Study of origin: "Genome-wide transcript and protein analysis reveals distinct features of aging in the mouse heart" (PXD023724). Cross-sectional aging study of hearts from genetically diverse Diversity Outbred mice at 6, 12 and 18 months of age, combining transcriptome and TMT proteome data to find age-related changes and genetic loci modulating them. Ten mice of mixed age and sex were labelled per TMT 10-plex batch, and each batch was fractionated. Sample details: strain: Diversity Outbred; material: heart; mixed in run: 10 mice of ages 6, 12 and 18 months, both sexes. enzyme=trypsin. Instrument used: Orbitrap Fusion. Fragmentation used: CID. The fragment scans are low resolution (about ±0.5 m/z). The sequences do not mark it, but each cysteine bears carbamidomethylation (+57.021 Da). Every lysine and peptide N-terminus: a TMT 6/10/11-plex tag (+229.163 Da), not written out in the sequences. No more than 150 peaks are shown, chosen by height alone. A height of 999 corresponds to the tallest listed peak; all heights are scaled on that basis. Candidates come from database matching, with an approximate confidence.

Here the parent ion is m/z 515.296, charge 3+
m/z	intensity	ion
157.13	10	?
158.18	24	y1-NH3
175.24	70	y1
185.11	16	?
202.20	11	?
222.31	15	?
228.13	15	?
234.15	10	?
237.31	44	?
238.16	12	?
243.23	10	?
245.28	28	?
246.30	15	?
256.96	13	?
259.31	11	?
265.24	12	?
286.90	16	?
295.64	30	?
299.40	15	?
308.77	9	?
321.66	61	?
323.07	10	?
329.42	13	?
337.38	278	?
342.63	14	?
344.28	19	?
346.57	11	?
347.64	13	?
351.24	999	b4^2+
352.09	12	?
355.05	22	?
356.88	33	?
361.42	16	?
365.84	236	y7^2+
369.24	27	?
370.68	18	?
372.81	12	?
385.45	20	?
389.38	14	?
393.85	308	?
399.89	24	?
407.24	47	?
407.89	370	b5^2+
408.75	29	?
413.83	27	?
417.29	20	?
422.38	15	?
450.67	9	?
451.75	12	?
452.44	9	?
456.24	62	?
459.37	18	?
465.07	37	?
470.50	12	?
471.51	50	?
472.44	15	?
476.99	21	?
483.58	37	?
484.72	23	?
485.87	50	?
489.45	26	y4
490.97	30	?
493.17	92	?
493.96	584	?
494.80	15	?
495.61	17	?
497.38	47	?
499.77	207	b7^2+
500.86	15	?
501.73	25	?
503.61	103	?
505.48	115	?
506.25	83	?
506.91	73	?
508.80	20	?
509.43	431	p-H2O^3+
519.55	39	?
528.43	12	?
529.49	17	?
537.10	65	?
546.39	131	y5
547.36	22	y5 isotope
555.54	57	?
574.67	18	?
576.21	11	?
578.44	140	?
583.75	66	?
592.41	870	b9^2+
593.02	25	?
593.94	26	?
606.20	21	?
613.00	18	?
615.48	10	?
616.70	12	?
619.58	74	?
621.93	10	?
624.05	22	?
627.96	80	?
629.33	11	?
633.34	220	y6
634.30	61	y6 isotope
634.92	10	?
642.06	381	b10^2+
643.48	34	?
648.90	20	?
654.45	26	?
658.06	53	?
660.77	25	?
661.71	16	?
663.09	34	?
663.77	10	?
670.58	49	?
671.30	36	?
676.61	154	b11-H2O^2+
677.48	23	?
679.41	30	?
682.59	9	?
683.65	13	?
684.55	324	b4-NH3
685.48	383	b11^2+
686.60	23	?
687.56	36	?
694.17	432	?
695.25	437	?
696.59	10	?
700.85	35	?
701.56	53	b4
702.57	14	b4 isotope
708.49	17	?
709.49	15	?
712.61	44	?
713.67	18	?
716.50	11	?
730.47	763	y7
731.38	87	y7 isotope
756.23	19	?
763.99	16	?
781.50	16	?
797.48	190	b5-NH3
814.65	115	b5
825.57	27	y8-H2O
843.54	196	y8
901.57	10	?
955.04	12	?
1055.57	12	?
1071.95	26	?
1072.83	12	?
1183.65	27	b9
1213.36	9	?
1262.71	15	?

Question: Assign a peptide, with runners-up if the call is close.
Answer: SRVEIPSGQVSR
Assignment confidence: almost certain

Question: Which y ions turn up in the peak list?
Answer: y1, y4, y5, y6, y7 and y8.

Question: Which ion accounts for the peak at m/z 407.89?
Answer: m/z 407.89 is b5^2+: the first 5 residues (SRVEI), charge 2+.

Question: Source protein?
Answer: Xin actin-binding repeat-containing protein 1 (Xirp1, O70373), residues 688 to 699.

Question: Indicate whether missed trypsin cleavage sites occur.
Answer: 1 skipped, after R2.